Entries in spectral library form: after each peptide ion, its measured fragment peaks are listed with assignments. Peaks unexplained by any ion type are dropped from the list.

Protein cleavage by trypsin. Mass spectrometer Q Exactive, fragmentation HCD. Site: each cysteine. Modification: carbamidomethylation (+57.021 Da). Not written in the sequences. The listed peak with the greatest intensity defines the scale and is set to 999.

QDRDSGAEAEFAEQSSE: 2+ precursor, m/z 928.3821
<peaks>
148.060	317 <y_1>
201.087	240 <AE internal>
216.097	193 <a_2>
235.092	341 <y_2>
240.097	205 <EQ-H2O internal>
258.108	206 <EQ internal>
322.124	248 <y_3>
329.145	192 <AEQ internal>
348.154	196 <AEF internal>
416.176	112 <AEQS internal>
432.170	305 <y_4-H2O>
450.181	334 <y_4>
476.214	124 <FAEQ internal>
515.221	110 <b_4>
530.222	362 <b_10^2+>
579.225	178 <y_5>
603.753	307 <b_11^2+>
632.258	98 <y_6-H2O>
639.272	296 <b_12^2+>
650.262	200 <y_6>
703.793	221 <b_13^2+>
730.308	254 <b_7>
767.824	180 <b_14^2+>
797.331	192 <y_7>
802.339	119 <b_15-H2O^2+>
802.820	156 <b_15-NH3^2+>
859.349	512 <b_8>
919.376	285 <precursor-H2O^2+>
930.389	431 <b_9>
1042.411	233 <b_10-NH3>
1059.430	999 <b_10>
1189.480	207 <b_11-NH3>
1206.502	676 <b_11>
1249.544	110 <a_12>
1260.501	157 <b_12-NH3>
1277.537	689 <b_12>
1389.560	218 <b_13-NH3>
1406.579	830 <b_13>
1534.644	256 <b_14>
</peaks>
Conf.: 99%

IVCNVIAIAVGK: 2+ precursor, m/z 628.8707
<peaks>
129.102	198 <y_1-H2O>
133.043	295 <imm. C(cam)>
143.118	138 <AV-CO internal>
147.112	93 <y_1>
171.113	159 <AV internal>
185.129	70 <IA internal>
185.165	999 <a_2>
187.107	47 <y_2-NH3>
204.134	282 <y_2>
213.160	407 <b_2>
260.106	62 <VC internal>
275.080	226 <CN internal>
303.203	151 <y_3>
355.233	56 <AIAV internal>
373.190	143 <b_3>
374.149	281 <VCN internal>
374.239	243 <y_4>
470.207	59 <b_4-NH3>
473.216	59 <VCNV internal>
487.236	138 <b_4>
487.322	145 <y_5>
522.796	160 <y_10^2+>
558.360	324 <y_6>
586.301	124 <b_5>
671.445	565 <y_7>
770.517	181 <y_8>
884.555	265 <y_9>
1044.584	562 <y_10>
1143.644	55 <y_11>
</peaks>
Conf.: 99%